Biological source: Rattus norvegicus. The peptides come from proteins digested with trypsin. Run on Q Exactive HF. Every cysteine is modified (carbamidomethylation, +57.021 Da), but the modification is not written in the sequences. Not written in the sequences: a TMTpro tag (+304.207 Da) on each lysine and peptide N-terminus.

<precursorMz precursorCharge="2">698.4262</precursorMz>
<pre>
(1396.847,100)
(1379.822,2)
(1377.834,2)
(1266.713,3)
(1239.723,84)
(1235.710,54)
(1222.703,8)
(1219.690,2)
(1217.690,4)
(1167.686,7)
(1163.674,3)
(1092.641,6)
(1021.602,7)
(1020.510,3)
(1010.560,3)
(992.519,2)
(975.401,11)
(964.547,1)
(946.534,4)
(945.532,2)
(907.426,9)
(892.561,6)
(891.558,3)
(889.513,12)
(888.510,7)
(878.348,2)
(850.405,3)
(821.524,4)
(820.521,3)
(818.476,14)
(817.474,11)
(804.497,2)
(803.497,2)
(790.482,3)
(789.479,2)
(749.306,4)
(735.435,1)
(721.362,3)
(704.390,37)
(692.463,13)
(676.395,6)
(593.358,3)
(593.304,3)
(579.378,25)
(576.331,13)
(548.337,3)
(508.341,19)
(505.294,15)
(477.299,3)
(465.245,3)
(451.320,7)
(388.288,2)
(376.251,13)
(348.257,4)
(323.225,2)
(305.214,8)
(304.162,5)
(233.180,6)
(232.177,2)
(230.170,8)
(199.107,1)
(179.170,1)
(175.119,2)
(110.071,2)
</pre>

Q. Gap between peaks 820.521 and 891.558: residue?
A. Gap: 71.037 | Match: alanine (A) | Residue mass: 71.037

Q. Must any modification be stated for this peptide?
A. No modifications to list.

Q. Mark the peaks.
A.
* 451.320 = y1 +K
* 508.341 = y2 +G
* 579.378 = y3 +A
* 692.463 = y4 +I
* 820.521 = y5 +Q
* 891.558 = y6 +A
* 376.251 = b1 +A
* 505.294 = b2 +E
* 576.331 = b3 +A
* 704.390 = b4 +Q
* 817.474 = b5 +I
* 888.510 = b6 +A
* 945.532 = b7 +G
* 803.497 = y5-NH3
* 348.257 = a1
* 477.299 = a2
* 548.337 = a3
* 676.395 = a4
* 789.479 = a5
* 305.214 = intact tag
* 804.497 = y5-NH3 isotope

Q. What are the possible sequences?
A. {"AEAQIAGK": 0.99}

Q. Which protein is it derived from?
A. Aspartate aminotransferase, mitochondrial (Got2, P00507), residues 83 to 90; it is shared, with other genes numbering 1.